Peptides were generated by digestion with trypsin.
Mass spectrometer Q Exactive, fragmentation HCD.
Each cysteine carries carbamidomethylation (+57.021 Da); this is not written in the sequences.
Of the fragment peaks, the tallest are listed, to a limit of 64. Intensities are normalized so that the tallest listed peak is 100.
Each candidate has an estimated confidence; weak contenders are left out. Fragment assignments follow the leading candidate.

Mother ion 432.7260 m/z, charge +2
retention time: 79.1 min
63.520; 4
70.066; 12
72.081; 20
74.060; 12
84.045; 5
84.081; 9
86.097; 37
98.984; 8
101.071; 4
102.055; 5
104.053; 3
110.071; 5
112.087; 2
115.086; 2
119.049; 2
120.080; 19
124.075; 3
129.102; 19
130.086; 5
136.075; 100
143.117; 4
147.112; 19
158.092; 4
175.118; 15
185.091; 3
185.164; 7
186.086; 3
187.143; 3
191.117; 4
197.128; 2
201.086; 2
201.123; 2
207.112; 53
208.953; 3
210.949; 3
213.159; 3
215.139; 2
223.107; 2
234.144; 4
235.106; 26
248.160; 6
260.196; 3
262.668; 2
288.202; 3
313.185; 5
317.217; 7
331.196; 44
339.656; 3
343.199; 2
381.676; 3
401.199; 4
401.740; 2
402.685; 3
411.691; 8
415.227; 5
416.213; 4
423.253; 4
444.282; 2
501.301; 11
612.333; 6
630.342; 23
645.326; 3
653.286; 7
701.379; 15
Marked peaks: 147.112 [y1 +K], 234.144 [y2 +S], 331.196 [y3 +P], 444.282 [y4 +L], 501.301 [y5 +G], 630.342 [y6 +E], 701.379 [y7 +A], 235.106 [b2 +YA], 129.102 [y1-H2O], 130.086 [y1-NH3], 313.185 [y3-H2O], 612.333 [y6-H2O], 207.112 [a2], 185.091 [internal PS], 201.086 [internal AE], 70.066 [imm. P], 84.045 [imm. E-H2O], 84.081 [imm. K-NH3], 86.097 [imm. L/I], 102.055 [imm. E], 136.075 [imm. Y]
Peptide: YAEGLPSK (99%)
Calculated monoisotopic mass: 863.4389 Da
Precursor mass error: -1.7 ppm
Neutral mass: 863.437 Da
Order not fixed by the main ion series: none